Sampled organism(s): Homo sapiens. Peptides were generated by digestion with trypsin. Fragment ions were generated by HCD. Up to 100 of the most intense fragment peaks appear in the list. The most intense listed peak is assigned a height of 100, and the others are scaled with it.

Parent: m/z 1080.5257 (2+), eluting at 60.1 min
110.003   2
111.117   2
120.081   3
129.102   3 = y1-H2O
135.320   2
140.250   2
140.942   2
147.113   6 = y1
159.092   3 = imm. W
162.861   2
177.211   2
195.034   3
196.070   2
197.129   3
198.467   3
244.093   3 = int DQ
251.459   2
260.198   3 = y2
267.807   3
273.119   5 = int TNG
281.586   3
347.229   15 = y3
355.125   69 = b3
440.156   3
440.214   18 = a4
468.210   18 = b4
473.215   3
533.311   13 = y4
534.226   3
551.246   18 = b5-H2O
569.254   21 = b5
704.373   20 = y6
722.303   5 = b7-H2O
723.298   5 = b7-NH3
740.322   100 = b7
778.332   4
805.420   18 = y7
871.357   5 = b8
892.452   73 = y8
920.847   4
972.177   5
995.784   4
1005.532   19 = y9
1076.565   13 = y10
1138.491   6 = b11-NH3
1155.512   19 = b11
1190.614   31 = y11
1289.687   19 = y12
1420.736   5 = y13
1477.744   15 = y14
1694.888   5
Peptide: (pyro)-QDQITNGMVNAISTGNWSLK
Match confidence: firm, 99%
Runners-up: none close
Modifications: cyclisation to pyroglutamate on the N-terminus | Molecular formula: C92H146N26O32S | Cleavages seen: 16 of 19 | Protein match: DNA-directed RNA polymerase III subunit RPC2 (POLR3B, Q9NW08) | Location: 408-427 | Measured neutral mass: 2159.037 Da | Order not shown by the fragments: Q1-Q3, G15-N16